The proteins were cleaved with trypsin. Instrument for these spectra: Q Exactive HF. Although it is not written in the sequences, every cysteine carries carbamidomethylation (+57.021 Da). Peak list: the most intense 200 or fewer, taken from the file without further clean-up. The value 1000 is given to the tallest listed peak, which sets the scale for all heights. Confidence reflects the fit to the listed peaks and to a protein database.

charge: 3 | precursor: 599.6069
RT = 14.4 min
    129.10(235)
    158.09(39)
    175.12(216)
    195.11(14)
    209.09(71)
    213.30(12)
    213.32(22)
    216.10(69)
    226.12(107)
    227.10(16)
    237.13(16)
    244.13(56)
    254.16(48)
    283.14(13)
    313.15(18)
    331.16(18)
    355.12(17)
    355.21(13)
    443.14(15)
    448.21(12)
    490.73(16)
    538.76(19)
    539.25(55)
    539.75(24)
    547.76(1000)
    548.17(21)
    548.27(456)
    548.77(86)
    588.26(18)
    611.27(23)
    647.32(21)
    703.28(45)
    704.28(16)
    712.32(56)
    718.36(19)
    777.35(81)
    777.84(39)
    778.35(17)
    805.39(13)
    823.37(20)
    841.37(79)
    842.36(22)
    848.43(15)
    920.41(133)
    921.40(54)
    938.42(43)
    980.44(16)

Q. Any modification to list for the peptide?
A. No.

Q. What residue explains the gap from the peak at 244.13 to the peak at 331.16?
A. Observed 87.03, residue mass 87.03, matched to serine (S).

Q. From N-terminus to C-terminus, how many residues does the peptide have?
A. Peptide length = 15 residues.

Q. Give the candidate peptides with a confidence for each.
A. DKSQEDPRETYASDR
Probability correct: 0.99

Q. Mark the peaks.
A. y1 175.12, y4 448.21, y5 611.27, y6 712.32, y7 841.37, y9 2+ 547.76, y13 2+ 777.35, b2 244.13, b3 331.16, b5 588.26, b6 703.28, y1-NH3 158.09, y4-NH3 2+ 216.10, y7-H2O 823.37, y8-NH3 980.44, y8-NH3 2+ 490.73, y9-H2O 2+ 538.76, y9-NH3 2+ 539.25, b2-H2O 226.12, b2-NH3 227.10, b3-H2O 313.15, b8-H2O 938.42, internal PR 254.16, internal PRETY 647.32, internal PRETYA 718.36, y9-NH3 2+ iso1 539.75, y9 2+ iso1 548.27, y9 2+ iso2 548.77, b6 iso1 704.28, y13 2+ iso1 777.84, y13 2+ iso2 778.35

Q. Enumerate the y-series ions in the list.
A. y1, y4, y5, y6, y7, y9 and y13.